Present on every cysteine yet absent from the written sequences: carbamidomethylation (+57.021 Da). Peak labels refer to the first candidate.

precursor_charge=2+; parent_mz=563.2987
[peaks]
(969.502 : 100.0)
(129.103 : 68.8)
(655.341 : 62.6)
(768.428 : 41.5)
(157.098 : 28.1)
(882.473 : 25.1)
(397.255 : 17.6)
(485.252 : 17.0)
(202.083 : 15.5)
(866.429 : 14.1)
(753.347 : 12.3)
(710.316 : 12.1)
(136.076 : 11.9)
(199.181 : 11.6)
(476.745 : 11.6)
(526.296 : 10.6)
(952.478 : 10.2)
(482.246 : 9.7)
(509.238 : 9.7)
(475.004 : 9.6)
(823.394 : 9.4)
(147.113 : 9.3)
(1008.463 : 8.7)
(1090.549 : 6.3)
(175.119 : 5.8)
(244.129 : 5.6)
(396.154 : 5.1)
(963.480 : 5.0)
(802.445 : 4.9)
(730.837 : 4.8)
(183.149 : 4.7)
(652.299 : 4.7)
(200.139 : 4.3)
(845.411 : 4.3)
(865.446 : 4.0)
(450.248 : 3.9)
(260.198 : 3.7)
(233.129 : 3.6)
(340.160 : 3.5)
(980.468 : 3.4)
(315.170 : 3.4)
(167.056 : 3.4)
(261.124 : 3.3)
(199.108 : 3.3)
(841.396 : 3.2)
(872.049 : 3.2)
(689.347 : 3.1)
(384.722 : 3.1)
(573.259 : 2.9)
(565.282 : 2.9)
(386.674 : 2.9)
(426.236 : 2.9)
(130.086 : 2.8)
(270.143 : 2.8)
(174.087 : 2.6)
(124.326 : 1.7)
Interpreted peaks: 969.502 y8; 129.103 a2; 655.341 y5; 768.428 y6; 157.098 b2; 882.473 y7; 397.255 y3; 485.252 y8++; 202.083 internal SN; 476.745 y8-NH3++; 526.296 y4; 952.478 y8-NH3; 509.238 internal IEEH; 147.113 y1; 244.129 b3; 396.154 internal EEH; 865.446 y7-NH3; 260.198 y2; 340.160 b4-H2O; 384.722 y6++; 130.086 y1-NH3; 174.087 internal SN-CO
ID: GVSNIEEHLK [99%]
Modified residues: none | Elemental formula: C48H80N14O17 | Calculated monoisotopic mass: 1124.5826 Da | Precursor mass error: +0.2 ppm | Bond coverage: 8 of 9 | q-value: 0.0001 | Source protein: Large ribosomal subunit protein bL19m (LOC113499341, A0A7E5W518) | Species: Trichoplusia ni

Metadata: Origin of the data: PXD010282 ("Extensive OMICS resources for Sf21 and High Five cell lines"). Species in the dataset: Spodoptera frugiperda and Trichoplusia ni. Recorded for this sample: strain: High Five; material: cells; extract: tryptic peptides, high pH reversed-phase prefractionated; method: MaxQuant Andromeda peak list, HCD FTMS. The protein sample was treated with trypsin for digestion. Fragment m/z values are singly charged equivalents where a charge could be assigned, and as recorded otherwise.